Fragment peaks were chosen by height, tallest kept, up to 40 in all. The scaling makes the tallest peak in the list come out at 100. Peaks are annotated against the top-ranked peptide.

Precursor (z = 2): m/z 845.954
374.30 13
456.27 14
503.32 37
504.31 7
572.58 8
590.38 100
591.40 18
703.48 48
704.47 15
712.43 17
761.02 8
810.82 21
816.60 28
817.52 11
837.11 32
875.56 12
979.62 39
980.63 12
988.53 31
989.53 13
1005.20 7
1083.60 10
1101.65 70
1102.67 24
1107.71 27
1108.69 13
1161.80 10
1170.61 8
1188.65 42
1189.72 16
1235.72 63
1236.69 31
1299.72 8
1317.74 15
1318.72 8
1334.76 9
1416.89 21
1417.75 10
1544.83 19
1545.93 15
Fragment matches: 374.30 -> y3+, 456.27 -> b5+, 503.32 -> y4+, 504.31 -> y4+ M+1, 590.38 -> y5+, 591.40 -> y5+ M+1, 703.48 -> y6+, 704.47 -> y6+ M+1, 712.43 -> b7+, 761.02 -> y13++, 816.60 -> y7+, 837.11 -> precursor-H2O++, 875.56 -> b8+, 979.62 -> y8+, 980.63 -> y8+ M+1, 988.53 -> b9+, 989.53 -> b9+ M+1, 1083.60 -> b10-H2O+, 1101.65 -> b10+, 1102.67 -> b10+ M+1, 1107.71 -> y9+, 1108.69 -> y9+ M+1, 1170.61 -> b11-H2O+, 1188.65 -> b11+, 1189.72 -> b11+ M+1, 1235.72 -> y10+, 1236.69 -> y10+ M+1, 1299.72 -> b12-H2O+, 1317.74 -> b12+, 1318.72 -> b12+ M+1, 1334.76 -> y11+, 1416.89 -> b13+, 1417.75 -> b13+ M+1, 1544.83 -> b14+, 1545.93 -> b14+ M+1
Putative peptide: GIDAVQQYLLSEVQK, confident
Modified residues: none
Chemical formula: C75H123N19O25
Calculated mass: 1689.8938 Da
Cleavages seen: 12 of 14

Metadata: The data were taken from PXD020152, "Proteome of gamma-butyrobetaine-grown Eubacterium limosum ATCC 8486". Biological source: Eubacterium limosum. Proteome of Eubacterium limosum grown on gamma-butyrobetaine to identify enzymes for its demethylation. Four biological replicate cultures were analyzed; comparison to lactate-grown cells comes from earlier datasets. Sample conditions: strain: ATCC 8486; genome: CP019962.1; material: cells; treatment: gamma-butyrobetaine as growth substrate; dose: 50 mM; medium: defined anaerobic low salt medium. Enzymatic digestion was performed using trypsin. The spectra were recorded on Orbitrap Fusion. Low-resolution MS/MS; allow 0.5 m/z on fragment masses.